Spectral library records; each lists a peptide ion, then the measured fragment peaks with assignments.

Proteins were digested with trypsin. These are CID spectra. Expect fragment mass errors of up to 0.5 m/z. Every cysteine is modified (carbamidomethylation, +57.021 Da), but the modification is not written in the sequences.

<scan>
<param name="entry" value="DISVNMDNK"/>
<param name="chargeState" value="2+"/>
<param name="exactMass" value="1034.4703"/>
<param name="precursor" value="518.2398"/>
<mass>201.09 221.11 229.09 249.12 261.18 298.18 300.16 316.18 318.16 333.36 352.23 362.28 369.28 376.24 381.28 383.01 387.60 394.27 429.47 438.25 529.16 591.29 617.65 618.44 621.22 622.19 637.29 642.29 655.02 660.29 719.74 720.34 774.46 775.36 787.38 789.35 790.38 807.36 808.36 832.46</mass>
<height>28 3 17 2 4 11 3 8 3 2 2 2 3 5 2 2 5 41 2 2 2 2 2 2 35 2 2 2 6 3 2 12 3 3 12 3 3 100 6 2</height>
<annotation>"a2" "" "b2" "" "y2" "b3-H2O" "" "b3" "" "" "" "" "" "y3" "" "" "" "" "" "" "" "" "" "" "y5" "y5 M+1" "" "b6-H2O" "" "b6" "" "y6" "" "b7" "" "y7-H2O" "y7-NH3" "y7" "y7 M+1" ""</annotation>
</scan>
Conf.: high